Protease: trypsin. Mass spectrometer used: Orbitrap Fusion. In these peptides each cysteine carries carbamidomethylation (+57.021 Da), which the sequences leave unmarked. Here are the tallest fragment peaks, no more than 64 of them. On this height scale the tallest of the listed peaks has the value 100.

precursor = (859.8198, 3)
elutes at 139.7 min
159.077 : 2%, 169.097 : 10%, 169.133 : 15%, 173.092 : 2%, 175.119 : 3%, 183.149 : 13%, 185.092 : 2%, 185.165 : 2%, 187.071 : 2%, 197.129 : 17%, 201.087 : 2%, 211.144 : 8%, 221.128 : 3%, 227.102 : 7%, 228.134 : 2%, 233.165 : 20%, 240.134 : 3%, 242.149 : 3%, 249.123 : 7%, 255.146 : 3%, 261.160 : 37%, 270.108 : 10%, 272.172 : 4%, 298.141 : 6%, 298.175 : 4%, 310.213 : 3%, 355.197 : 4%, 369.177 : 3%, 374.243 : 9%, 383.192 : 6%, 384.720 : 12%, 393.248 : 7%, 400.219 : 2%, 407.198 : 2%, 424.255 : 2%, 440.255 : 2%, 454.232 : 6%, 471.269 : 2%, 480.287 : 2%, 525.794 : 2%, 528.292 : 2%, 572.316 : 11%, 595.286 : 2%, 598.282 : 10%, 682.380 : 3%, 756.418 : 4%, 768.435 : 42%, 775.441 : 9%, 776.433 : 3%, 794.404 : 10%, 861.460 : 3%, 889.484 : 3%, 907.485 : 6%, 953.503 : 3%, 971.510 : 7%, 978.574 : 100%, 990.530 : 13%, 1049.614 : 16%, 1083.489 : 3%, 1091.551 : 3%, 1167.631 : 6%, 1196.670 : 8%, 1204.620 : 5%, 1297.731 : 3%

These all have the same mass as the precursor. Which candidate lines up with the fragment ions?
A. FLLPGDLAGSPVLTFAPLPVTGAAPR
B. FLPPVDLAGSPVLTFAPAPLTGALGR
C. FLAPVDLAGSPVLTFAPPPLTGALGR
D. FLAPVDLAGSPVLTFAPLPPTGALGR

The answer is A.

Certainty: near certain
Peaks accounted for: 159.08 is internal TG; 169.10 is internal AP; 169.13 is internal PV-CO; 175.12 is y1; 183.15 is internal LP-CO; 185.09 is internal SP; 197.13 is internal PV; 211.14 is internal LP; 221.13 is internal TF-CO; 233.17 is a2; 240.13 is internal AAP; 242.15 is internal LAG; 249.12 is internal TF; 255.15 is y2-NH3; 261.16 is b2; 270.11 is internal PGD; 272.17 is y2; 298.18 is internal PVT; 310.21 is internal PVL; 355.20 is internal PVTG; 374.24 is b3; 383.19 is internal LPGD; 384.72 is y8 2+; 454.23 is y5-NH3; 471.27 is y5; 572.32 is y6; 756.42 is b7; 768.44 is y8; 953.50 is b10-H2O; 971.51 is b10; 978.57 is y10; 1049.61 is y11; 1167.63 is b12; 1196.67 is y12; 1297.73 is y13